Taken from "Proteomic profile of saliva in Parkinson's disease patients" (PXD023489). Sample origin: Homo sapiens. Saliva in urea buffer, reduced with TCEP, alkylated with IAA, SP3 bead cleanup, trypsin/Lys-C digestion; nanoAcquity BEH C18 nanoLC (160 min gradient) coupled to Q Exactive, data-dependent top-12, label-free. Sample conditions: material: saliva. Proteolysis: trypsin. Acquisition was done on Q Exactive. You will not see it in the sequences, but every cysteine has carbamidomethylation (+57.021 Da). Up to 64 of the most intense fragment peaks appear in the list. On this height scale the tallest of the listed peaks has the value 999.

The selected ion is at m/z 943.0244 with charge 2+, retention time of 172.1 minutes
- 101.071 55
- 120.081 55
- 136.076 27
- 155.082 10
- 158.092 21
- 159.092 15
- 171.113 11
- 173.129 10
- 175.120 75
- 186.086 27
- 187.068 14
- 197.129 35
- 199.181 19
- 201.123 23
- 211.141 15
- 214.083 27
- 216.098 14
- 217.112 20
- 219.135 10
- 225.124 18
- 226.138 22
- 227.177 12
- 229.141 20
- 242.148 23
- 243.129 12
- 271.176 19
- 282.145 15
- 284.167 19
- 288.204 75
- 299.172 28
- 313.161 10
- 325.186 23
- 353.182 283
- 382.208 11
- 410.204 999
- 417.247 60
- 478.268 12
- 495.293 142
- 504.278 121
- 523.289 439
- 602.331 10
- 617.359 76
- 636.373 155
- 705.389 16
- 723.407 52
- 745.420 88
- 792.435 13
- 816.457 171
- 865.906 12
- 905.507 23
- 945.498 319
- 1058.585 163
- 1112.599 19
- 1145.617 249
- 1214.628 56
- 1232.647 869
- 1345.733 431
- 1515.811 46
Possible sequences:
- QIQGLISSIEAQLSELR | very high, 99%
PTMs: none | Calculated mass: 1884.0316 Da | Matched intensity: 88% | Backbone bonds with an ion: 13 of 16 | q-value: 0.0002 | Source protein: Keratin, type I cytoskeletal 13 (KRT13, P13646) | Position in protein: 362-378 | Species: Homo sapiens | Measured neutral mass: 1884.034 Da | Residues the ladder does not order: Q1-I2, Q3-L5
Fragment annotation:
* 101.07 = a1
* 158.09 = y1-NH3
* 171.11 = internal-GL
* 173.13 = internal-IS-CO
* 175.12 = y1
* 186.09 = internal-QG
* 199.18 = internal-LI-CO
* 201.12 = internal-IS
* 225.12 = b2-NH3
* 227.18 = internal-LI
* 242.15 = b2
* 271.18 = y2-NH3
* 288.20 = y2
* 299.17 = internal-IQG
* 353.18 = b3-NH3
* 410.20 = b4-NH3
* 417.25 = y3
* 504.28 = y4
* 523.29 = b5-NH3
* 617.36 = y5
* 636.37 = b6-NH3
* 723.41 = b7-NH3
* 745.42 = y6
* 816.46 = y7
* 945.50 = y8
* 1058.59 = y9
* 1145.62 = y10
* 1214.63 = y11-H2O
* 1232.65 = y11
* 1345.73 = y12